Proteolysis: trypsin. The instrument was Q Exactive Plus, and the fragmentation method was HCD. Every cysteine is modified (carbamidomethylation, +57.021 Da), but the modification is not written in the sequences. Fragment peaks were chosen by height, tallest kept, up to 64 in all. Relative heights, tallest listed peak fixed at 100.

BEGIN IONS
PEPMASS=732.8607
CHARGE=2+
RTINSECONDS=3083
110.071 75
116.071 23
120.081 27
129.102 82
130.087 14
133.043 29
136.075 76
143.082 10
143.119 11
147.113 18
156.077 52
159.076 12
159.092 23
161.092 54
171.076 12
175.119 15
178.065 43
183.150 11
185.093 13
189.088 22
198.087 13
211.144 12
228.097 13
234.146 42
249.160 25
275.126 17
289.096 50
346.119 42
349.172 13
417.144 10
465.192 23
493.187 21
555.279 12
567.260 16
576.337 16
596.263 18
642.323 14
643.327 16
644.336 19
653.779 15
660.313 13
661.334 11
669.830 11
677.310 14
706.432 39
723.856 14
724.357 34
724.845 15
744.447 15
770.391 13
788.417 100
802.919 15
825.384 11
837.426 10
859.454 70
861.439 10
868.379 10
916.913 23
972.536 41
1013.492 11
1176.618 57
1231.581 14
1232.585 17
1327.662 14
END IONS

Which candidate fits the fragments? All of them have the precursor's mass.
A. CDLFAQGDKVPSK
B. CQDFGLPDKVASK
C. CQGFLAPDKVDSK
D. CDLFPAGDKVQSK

It's C: CQGFLAPDKVDSK. Matched b and y fragment ions: 3 for A, 5 for B, 13 for C and 3 for D.

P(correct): 99%
Marked peaks: 120.081 -> Imm-F; 129.102 -> y_1-H2O; 130.087 -> y_1-NH3; 133.043 -> a_1; 147.113 -> y_1; 234.146 -> y_2; 289.096 -> b_2; 346.119 -> b_3; 349.172 -> y_3; 465.192 -> a_4; 493.187 -> b_4; 555.279 -> internal PDKVD; 576.337 -> y_5; 644.336 -> y_12-NH3^2; 677.310 -> b_6; 723.856 -> p-H2O^2; 724.357 -> p-NH3^2; 788.417 -> y_7; 859.454 -> y_8; 972.536 -> y_9; 1176.618 -> y_11; 1231.581 -> b_11; 1232.585 -> b_11+i